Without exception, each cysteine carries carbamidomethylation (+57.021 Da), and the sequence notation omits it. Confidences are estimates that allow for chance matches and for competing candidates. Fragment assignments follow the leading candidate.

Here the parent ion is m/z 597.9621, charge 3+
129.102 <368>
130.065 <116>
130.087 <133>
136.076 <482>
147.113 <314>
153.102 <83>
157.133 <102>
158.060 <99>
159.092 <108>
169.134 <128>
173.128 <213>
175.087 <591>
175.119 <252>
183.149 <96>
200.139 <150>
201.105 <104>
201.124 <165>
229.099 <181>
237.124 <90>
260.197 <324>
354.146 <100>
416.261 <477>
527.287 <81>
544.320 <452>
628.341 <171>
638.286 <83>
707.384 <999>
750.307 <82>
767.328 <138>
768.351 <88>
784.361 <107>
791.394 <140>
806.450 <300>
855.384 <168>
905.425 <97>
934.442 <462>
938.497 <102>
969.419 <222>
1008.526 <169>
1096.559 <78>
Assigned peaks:
175.119	y1 +R
416.261	y4 +GAI
544.320	y5 +Q
707.384	y6 +Y
806.450	y7 +V
1008.526	y8 +W[+15.9949]
784.361	b7
638.286	b6-17
767.328	b7-17
200.139	a2
136.076	Y immonium
159.092	W immonium
ID: NLQNNAEW[+15.9949]VYQGAIR [40%]

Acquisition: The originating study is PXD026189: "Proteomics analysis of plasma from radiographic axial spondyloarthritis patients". Organism: Homo sapiens. Plasma proteomics of biologic-naive axial spondyloarthritis patients before and during treatment with the TNF inhibitor adalimumab, sampled at baseline, day 3-5, week 2 and week 14. Patients were classified as responders or non-responders by ASAS20 at week 14 to find markers of treatment effect and response. Sample conditions: material: depleted plasma; treatment: adalimumab; clinical group: axial spondyloarthritis, non-responder. Digest: trypsin. Data were collected on Q Exactive HF.